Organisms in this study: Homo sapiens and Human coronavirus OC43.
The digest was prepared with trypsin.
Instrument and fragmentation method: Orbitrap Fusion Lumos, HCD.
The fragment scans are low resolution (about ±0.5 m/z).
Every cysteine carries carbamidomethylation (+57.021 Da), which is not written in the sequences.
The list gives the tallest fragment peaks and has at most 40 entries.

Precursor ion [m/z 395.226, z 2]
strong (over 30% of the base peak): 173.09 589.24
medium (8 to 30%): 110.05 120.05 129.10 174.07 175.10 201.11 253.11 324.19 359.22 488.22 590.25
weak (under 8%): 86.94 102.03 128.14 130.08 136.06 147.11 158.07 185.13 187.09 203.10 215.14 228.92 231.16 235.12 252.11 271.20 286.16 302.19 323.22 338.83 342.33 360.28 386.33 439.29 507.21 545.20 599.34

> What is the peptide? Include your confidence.
SITEALR
Assignment confidence: confident

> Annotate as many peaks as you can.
{"a2+": 173.09, "y5+": 589.24, "y1+": 175.10, "y5+ iso1": 590.25, "y3+": 359.22, "y4+": 488.22, "b2+": 201.11, "b3+": 302.19, "y1-NH3+": 158.07, "y3+ iso1": 360.28, "y2-NH3+": 271.20}